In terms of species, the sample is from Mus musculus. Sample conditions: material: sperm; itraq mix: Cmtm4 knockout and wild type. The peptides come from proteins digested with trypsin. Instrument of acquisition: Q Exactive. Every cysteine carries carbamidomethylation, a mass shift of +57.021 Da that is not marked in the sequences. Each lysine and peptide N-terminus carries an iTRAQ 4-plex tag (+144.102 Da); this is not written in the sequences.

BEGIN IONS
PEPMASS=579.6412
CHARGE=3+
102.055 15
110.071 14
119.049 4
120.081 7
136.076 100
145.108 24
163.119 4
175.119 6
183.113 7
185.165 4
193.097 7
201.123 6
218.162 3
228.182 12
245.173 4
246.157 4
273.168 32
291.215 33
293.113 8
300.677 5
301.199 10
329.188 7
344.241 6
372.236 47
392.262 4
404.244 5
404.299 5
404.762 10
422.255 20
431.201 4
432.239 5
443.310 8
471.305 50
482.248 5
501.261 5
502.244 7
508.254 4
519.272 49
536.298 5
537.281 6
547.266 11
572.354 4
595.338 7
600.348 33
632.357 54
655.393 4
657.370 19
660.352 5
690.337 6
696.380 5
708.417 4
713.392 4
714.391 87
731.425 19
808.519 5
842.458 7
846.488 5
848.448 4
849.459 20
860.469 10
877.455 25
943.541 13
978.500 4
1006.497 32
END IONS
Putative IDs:
- QVVEGGYEVLN(-nh3)MK, probability 75%
Observed mass: 1735.902 Da
Peak annotations:
102.055: immonium E
136.076: immonium Y
145.108: tag ion
245.173: a(1)
273.168: b(1)
291.215: y(1)
293.113: int YE
344.241: a(2)
372.236: b(2)
404.244: y(2)-H2O
422.255: y(2)
443.310: a(3)
471.305: b(3)
501.261: y(3)-H2O
502.244: y(3)-NH3
519.272: y(3)
572.354: a(4)
600.348: b(4)
632.357: y(4)
657.370: b(5)
696.380: b(6)-H2O
714.391: b(6)
731.425: y(5)
842.458: y(6)-H2O
849.459: a(7)
860.469: y(6)
877.455: b(7)
978.500: a(8)
1006.497: b(8)